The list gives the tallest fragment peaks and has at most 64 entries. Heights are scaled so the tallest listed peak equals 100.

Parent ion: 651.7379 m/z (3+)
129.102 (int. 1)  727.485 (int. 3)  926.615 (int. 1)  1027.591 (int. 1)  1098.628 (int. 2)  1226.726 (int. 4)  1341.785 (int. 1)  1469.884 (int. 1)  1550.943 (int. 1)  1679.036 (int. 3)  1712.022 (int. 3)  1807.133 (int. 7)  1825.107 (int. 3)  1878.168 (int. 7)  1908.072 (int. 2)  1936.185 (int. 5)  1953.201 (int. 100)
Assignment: KLNKKAASGEAKPKVKKAG
Confidence: 99%
Chemical formula: C86H157N27O24
Intensity explained: 94%
Backbone bonds with an ion: 11 of 18
Source protein: Histone H1.2 (H1-2, P16403)
Location: 106-124
Species: Homo sapiens
Neutral mass: 1952.192 Da
Stretches of unproven order: N3-K4, A6-E10, P13-V15
Assigned peaks: y(7) (727.485), y(9) (926.615), y(14) (1341.785), y(15) (1469.884), y(17) (1712.022), y(18) (1825.107), b(10) (1027.591), b(11) (1098.628), b(12) (1226.726), b(15) (1550.943), b(16) (1679.036), b(17) (1807.133), b(18) (1878.168), prec (1953.201)

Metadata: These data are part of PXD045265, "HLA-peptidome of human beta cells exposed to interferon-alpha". The biological material was derived from Homo sapiens. These are peptides measured without any protease digest. Which instrument? Q Exactive HF.